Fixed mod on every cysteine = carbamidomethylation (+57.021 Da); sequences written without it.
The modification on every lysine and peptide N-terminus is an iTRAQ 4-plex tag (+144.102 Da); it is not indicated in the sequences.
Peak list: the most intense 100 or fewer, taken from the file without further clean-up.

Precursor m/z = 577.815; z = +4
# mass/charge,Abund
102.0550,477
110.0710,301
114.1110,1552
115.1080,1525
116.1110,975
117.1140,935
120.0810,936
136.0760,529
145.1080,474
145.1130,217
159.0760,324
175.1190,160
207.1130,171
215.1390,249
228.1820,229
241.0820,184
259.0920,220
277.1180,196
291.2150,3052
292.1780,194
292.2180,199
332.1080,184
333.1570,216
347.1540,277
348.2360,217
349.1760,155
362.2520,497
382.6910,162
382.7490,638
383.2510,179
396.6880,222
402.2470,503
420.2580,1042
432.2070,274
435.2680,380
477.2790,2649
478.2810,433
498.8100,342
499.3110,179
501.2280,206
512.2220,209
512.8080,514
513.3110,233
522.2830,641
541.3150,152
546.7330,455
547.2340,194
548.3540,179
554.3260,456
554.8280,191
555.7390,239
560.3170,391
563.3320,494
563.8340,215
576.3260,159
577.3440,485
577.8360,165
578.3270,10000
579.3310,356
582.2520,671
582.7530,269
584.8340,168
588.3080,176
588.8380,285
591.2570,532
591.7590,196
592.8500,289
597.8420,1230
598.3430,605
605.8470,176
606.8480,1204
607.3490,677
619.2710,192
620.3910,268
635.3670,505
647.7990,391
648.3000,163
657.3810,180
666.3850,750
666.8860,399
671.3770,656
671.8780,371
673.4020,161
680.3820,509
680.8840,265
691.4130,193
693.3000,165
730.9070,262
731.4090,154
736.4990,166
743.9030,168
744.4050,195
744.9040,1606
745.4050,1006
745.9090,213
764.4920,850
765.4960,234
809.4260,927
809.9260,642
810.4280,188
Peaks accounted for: 102.0550 = E immonium | 114.1110 = reporter | 115.1080 = reporter | 116.1110 = reporter | 117.1140 = reporter | 120.0810 = F immonium | 136.0760 = Y immonium | 145.1080 = tag ion | 159.0760 = int. TG | 215.1390 = int. LT | 241.0820 = int. EE-H2O | 259.0920 = int. EE | 277.1180 = int. FE | 291.2150 = y1 | 292.1780 = b1 | 292.2180 = y1 iso1 | 382.7490 = b4(2+) | 383.2510 = b4(2+) iso1 | 402.2470 = y2-H2O | 420.2580 = y2 | 477.2790 = y3 | 478.2810 = y3 iso1 | 512.8080 = b6(2+) | 513.3110 = b6(2+) iso1 | 554.3260 = b7-H2O(2+) | 554.8280 = b7-H2O(2+) iso1 | 560.3170 = y4-H2O | 563.3320 = b7(2+) | 563.8340 = b7(2+) iso1 | 597.8420 = b8-H2O(2+) | 598.3430 = b8-H2O(2+) iso1 | 606.8480 = b8(2+) | 607.3490 = b8(2+) iso1 | 671.3770 = b9-H2O(2+) | 671.8780 = b9-H2O(2+) iso1 | 673.4020 = y5-H2O | 680.3820 = b9(2+) | 680.8840 = b9(2+) iso1 | 691.4130 = y5 | 736.4990 = a4 | 744.9040 = b10(2+) | 745.4050 = b10(2+) iso1 | 745.9090 = b10(2+) iso2 | 764.4920 = b4 | 765.4960 = b4 iso1 | 809.4260 = b11(2+) | 809.9260 = b11(2+) iso1 | 810.4280 = b11(2+) iso2
Candidates, best first:
#1 FSLKPYTSFEELTGEK, probability 99%
Formula: C99[13C]9H166N21[15N]3O31
Source protein: Prostaglandin G/H synthase 2 (Ptgs2, Q05769)
Protein positions: 456-471
Neutral mass: 2307.231 Da
Order taken from the database: S2-K4, P5-Y6, L12-T13

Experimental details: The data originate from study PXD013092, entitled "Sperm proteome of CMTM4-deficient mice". The sample was obtained from Mus musculus. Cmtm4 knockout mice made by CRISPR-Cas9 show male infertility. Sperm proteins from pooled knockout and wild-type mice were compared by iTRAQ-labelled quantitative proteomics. Recorded for this sample: material: sperm; itraq mix: Cmtm4 knockout and wild type. The proteins underwent trypsin digestion. Acquisition instrument: Q Exactive.